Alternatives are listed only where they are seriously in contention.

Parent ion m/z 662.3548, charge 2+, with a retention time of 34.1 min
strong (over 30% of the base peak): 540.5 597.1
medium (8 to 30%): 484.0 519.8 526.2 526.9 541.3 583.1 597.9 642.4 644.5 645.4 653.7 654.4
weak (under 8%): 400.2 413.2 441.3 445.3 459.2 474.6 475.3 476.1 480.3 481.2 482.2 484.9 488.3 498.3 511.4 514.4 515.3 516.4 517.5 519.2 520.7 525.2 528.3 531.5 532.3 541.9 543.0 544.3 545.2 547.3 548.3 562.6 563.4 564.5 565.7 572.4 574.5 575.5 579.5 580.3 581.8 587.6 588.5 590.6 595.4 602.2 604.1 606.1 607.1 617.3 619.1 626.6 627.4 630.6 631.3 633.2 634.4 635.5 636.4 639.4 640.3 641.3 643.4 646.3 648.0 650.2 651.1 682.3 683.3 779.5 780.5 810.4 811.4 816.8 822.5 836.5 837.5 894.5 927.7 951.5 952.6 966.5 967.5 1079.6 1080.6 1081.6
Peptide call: SGVEDGHQRIIL
Posterior probability: 0.99
Modifications: none
Chemical formula: C56H94N18O19
Calculated mass: 1322.6943 Da
Precursor error: +0.6 ppm
Explained intensity: 50%
Bond coverage: 9 of 11
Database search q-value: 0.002
Order not shown by the fragments: S1-V3
Matched peaks: 514.4 y4, 642.4 y5 +Q, 779.5 y6 +H, 836.5 y7 +G, 951.5 y8 +D, 1080.6 y9 +E, 488.3 b5, 682.3 b7 +GH, 810.4 b8 +Q, 966.5 b9 +R, 484.0 b9^2+, 1079.6 b10 +I, 540.5 b10^2+, 597.1 b11^2+ +I, 653.7 p-H2O^2+, 643.4 y5 isotope, 683.3 b7 isotope, 811.4 b8 isotope, 967.5 b9 isotope, 1081.6 y9 isotope

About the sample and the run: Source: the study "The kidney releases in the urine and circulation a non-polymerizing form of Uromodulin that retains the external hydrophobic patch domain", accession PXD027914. Sampled organism(s): Homo sapiens. Sample details: method: Orbitrap Fusion Lumos, chymotrypsin digest, CID. The protease here was chymotrypsin. Fragmentation was carried out by CID. Expect fragment mass errors of up to 0.5 m/z.